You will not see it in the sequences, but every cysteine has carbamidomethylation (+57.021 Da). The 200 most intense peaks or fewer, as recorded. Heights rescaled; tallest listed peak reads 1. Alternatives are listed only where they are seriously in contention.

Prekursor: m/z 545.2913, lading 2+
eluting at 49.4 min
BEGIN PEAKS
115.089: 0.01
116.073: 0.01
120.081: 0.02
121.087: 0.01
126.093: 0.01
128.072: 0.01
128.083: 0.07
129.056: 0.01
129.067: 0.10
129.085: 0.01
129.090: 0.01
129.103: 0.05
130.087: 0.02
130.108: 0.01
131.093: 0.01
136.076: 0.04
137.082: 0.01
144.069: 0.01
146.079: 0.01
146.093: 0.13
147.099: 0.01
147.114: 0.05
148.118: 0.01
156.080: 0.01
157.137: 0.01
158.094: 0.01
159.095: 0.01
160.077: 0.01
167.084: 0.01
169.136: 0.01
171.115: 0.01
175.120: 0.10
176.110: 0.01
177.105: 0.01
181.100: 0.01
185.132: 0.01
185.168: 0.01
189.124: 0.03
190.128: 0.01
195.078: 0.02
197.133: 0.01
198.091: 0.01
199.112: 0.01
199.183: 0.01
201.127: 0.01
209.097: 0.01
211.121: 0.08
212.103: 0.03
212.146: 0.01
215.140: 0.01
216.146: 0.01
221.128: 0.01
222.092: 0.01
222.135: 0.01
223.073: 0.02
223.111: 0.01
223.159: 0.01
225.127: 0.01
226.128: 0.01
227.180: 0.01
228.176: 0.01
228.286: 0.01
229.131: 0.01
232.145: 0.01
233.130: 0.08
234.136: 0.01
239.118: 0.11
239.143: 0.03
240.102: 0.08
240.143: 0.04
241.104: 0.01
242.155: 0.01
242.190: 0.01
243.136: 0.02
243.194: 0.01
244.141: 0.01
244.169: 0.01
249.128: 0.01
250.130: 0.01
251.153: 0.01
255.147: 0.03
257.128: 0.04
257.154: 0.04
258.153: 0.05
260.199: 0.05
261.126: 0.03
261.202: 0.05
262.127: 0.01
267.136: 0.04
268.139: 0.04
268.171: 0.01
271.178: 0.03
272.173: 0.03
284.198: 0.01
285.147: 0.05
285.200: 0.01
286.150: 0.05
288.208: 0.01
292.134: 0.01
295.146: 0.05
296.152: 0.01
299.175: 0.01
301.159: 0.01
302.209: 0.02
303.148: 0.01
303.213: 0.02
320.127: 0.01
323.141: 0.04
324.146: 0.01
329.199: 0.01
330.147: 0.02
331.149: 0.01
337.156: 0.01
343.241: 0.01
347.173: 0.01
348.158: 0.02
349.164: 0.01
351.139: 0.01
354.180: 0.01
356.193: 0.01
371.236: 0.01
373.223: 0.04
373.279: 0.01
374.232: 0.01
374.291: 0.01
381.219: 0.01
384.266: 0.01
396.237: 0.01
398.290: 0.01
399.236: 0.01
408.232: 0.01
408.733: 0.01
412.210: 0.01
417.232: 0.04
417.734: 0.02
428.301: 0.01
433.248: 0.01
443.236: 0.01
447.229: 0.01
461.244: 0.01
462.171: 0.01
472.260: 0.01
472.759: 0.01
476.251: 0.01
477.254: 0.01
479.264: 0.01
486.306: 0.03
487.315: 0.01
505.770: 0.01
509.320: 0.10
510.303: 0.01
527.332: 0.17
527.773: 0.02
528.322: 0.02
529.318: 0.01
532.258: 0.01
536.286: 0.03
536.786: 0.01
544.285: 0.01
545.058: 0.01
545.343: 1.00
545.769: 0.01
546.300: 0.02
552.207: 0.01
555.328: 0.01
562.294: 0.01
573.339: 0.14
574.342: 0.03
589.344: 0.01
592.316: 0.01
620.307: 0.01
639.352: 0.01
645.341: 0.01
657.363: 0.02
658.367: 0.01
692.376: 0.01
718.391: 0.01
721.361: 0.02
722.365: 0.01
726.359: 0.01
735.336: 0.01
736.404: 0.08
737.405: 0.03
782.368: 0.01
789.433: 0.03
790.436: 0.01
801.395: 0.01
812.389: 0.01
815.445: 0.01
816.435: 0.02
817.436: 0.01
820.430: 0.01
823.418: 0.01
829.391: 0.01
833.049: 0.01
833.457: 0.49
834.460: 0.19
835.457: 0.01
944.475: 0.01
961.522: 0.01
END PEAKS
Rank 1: QQPYSITPR (0.99)
Calculated mass: 1088.5615 Da
Mass error: +6.0 ppm
Matched intensity: 36%
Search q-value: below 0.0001
Source protein: Cuticle protein (A0A8R1WJL2)
Protein positions: 25-33
Neutral mass: 1088.568 Da
Stretches of unproven order: none
Peak labels: 136.076 immonium Y | 137.082 immonium Y isotope | 158.094 y1-NH3+ | 175.120 y1+ | 201.127 int. SI | 215.140 int. IT | 229.131 a2+ | 233.130 int. PY-CO | 234.136 int. PY-CO isotope | 239.118 b2-H2O+ | 240.102 b2-NH3+ | 241.104 b2-NH3+ isotope | 255.147 y2-NH3+ | 257.128 b2+ | 261.126 int. PY | 262.127 int. PY isotope | 272.173 y2+ | 330.147 int. PYS-H2O | 331.149 int. PYS-H2O isotope | 337.156 b3-NH3+ | 348.158 int. PYS | 349.164 int. PYS isotope | 354.180 b3+ | 356.193 y3-NH3+ | 373.223 y3+ | 417.232 y7++ | 417.734 y7++ isotope | 461.244 int. PYSI | 472.260 y8-H2O++ | 472.759 y8-H2O++ isotope | 486.306 y4+ | 536.286 precursor-H2O++ | 536.786 precursor-H2O++ isotope | 555.328 y5-H2O+ | 562.294 int. PYSIT | 573.339 y5+ | 574.342 y5+ isotope | 718.391 y6-H2O+ | 736.404 y6+ | 737.405 y6+ isotope | 815.445 y7-H2O+ | 816.435 y7-NH3+ | 817.436 y7-NH3+ isotope | 833.457 y7+ | 834.460 y7+ isotope | 835.457 y7+ 2nd isotope | 961.522 y8+

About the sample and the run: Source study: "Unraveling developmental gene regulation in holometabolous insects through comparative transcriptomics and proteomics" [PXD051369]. Source species: Bombyx mori. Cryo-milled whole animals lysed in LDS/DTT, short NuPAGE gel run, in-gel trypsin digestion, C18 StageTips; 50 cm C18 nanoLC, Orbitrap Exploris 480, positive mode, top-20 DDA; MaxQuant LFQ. Proteins were proteolysed with trypsin. Instrument: Orbitrap Exploris 480, HCD.